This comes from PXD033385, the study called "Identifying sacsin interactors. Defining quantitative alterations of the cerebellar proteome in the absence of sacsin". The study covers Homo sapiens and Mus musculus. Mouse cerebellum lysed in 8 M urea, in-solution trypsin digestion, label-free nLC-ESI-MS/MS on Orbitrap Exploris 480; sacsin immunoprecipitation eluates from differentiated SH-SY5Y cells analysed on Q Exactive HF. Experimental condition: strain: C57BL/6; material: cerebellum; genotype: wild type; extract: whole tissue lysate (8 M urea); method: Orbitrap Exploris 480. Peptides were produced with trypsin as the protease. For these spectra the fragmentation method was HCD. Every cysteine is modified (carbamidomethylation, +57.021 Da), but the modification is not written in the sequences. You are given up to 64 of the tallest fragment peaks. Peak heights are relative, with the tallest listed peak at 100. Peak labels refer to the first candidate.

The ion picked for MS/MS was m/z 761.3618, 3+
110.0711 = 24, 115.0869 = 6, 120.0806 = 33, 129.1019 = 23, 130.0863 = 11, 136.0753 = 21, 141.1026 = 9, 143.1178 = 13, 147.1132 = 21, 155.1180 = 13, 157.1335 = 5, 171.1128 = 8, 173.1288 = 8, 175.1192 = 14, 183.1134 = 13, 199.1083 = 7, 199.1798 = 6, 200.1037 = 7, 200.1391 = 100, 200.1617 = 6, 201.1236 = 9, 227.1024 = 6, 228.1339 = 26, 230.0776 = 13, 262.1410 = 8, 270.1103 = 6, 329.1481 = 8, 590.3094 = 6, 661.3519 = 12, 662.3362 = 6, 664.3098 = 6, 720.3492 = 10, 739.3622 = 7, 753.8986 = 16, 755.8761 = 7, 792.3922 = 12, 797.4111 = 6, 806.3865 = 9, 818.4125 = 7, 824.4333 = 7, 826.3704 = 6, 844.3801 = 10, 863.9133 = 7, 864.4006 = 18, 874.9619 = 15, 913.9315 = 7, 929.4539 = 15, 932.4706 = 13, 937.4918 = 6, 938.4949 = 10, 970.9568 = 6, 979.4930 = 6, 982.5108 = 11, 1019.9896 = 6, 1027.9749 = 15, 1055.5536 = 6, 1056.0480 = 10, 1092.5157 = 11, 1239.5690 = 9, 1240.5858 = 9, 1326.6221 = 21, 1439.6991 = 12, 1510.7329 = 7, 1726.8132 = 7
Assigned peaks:
* 110.07 = immonium H
* 120.08 = immonium F
* 129.10 = y1-H2O+
* 130.09 = y1-NH3+
* 136.08 = immonium Y
* 147.11 = y1+
* 173.13 = internal-LS-CO
* 183.11 = internal-LS-H2O
* 200.10 = internal-AGA
* 200.14 = a2+
* 201.12 = internal-LS
* 228.13 = b2+
* 230.08 = internal-ND
* 262.14 = y2+
* 329.15 = internal-NDV
* 590.31 = y6+
* 661.35 = y7+
* 720.35 = y13++
* 755.88 = y14++
* 792.39 = y8+
* 806.39 = y15++
* 826.37 = b8-NH3+
* 863.91 = y16++
* 929.45 = y9+
* 970.96 = y18++
* 1027.97 = y19++
* 1092.52 = y10+
* 1239.57 = y11+
* 1326.62 = y12+
* 1439.70 = y13+
* 1510.73 = y14+
* 1726.81 = y16+
Matches:
  NINDVDTALSFYHMAGASLDK 0.99
Modified residues: none; Error: -2.2 ppm; Share of listed intensity explained: 64%; Observed mass: 2281.064 Da